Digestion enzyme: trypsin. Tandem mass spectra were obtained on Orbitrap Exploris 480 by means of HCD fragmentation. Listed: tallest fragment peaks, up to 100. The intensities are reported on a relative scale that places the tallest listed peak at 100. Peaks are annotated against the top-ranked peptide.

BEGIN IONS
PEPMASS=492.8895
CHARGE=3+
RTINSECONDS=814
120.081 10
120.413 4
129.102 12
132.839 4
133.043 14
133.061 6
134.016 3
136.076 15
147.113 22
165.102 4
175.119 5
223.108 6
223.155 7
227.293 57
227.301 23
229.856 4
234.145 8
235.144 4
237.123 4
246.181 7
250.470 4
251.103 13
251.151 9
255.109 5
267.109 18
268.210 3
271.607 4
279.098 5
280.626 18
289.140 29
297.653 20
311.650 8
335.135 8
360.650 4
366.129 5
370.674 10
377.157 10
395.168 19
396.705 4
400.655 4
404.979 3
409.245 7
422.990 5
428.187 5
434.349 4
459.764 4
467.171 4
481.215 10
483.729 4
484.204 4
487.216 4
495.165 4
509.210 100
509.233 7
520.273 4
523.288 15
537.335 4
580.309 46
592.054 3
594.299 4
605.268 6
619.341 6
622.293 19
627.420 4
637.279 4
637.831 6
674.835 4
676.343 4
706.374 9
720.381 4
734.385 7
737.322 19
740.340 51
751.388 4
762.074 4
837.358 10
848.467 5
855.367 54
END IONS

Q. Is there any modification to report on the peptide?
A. Yes. Modification(s): carbamidomethylation on C7.

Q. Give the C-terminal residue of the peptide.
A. Lysine (K)

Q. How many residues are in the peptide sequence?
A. Number of residues: 13.

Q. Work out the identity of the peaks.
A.
147.113 y1 +K
246.181 y2 +V
409.245 y3 +Y
523.288 y5 +GG
580.309 y6 +G
740.340 y7 +C[+57.0215]
370.674 y7 2+
855.367 y8 +D
428.187 y8 2+
267.109 b2 +HE
395.168 b3 +Q
509.210 b4 +N
255.109 b4 2+
622.293 b5 +I
311.650 b5 2+
737.322 b6 +D
129.102 y1-H2O
837.358 y8-H2O
377.157 b3-H2O
605.268 b5-NH3
360.650 b6-NH3 2+
481.215 a4
594.299 a5
487.216 precursor-NH3 3+
335.135 int(GGGY)
133.043 imm(C(cam))
136.076 imm(Y)

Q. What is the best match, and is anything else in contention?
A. HEQNIDC[+57.0215]GGGYVK, probability 99%
Apparently also in the isolation window: DYSVTANSK/2 at m/z 492.73, with y2 234.145, b2 279.098, b3 366.129, y5 520.273, y6 619.341, b6 637.279, y7 706.374